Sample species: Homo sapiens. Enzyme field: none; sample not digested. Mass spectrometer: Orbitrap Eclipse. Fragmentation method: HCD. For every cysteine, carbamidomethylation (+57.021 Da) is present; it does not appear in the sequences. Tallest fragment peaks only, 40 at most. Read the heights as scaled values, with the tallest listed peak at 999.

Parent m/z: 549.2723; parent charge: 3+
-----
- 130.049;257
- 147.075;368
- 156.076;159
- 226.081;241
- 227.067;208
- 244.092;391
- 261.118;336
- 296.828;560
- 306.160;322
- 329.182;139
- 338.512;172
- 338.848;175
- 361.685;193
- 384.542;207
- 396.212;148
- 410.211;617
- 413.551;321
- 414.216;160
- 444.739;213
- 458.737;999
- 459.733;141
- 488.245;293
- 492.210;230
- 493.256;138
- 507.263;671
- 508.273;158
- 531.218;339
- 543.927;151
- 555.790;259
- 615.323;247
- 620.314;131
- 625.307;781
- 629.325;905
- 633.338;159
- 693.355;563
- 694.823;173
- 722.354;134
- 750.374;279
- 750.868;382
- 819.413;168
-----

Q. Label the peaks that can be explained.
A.
147.08: y1 +Q
261.12: y2 +N
488.25: b4
625.31: b5 +H
722.35: b6 +P
361.69: b6²⁺
819.41: b7 +P
410.21: b7²⁺
458.74: b8²⁺ +P
507.26: b9²⁺ +P
555.79: b10²⁺ +P
629.33: b11²⁺ +F
693.36: b12²⁺ +Q
750.37: b13²⁺ +N
130.05: y1-NH3
244.09: y2-NH3
620.31: b11-H2O²⁺
633.34: int. PPPPPF

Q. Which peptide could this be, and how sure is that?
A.
#1 GHHRHPPPPPFQNQ (confident)

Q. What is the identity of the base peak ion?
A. Peak at m/z 458.737, assigned b8²⁺: the first 8 residues (GHHRHPPP), charge 2+.

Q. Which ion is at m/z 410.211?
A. mz=410.211; ion=b7²⁺; description=the first 7 residues (GHHRHPP), charge 2+

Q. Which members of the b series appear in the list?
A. b4, b5, b6, b7, b8, b9, b10, b11, b12 and b13.